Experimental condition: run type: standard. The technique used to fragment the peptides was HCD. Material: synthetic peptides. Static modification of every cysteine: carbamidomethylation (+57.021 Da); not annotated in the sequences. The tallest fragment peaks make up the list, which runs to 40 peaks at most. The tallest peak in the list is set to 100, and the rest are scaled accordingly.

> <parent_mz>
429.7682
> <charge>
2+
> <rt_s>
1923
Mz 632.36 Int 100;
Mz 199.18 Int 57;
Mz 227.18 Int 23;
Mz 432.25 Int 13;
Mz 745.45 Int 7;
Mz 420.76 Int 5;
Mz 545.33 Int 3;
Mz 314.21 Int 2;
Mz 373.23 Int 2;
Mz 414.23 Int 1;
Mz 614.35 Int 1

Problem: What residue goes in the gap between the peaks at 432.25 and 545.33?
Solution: A difference of 113.08 is observed; it matches leucine or isoleucine (L/I), residue mass 113.08.

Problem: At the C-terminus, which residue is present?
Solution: Residue: lysine (K).

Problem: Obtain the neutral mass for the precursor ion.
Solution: Neutral mass = 2 × (m/z − 1.00728) = 857.522 Da.

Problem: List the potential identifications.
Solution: LISLPTSK - 99%

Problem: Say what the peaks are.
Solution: 199.18 is a2, 227.18 is b2, 314.21 is b3, 373.23 is y7++, 414.23 is y4-H2O, 420.76 is precursor-H2O++, 432.25 is y4, 545.33 is y5, 614.35 is y6-H2O, 632.36 is y6, 745.45 is y7

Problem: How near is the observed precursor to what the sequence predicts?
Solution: theoretical_mz=429.7684; error=-0.4 ppm.

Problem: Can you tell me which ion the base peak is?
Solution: The peak at m/z 632.36 comes from y6, that is, the last 6 residues (SLPTSK), charge 1+.

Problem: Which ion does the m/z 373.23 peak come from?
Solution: The m/z 373.23 peak is y7++, meaning the last 7 residues (ISLPTSK), charge 2+.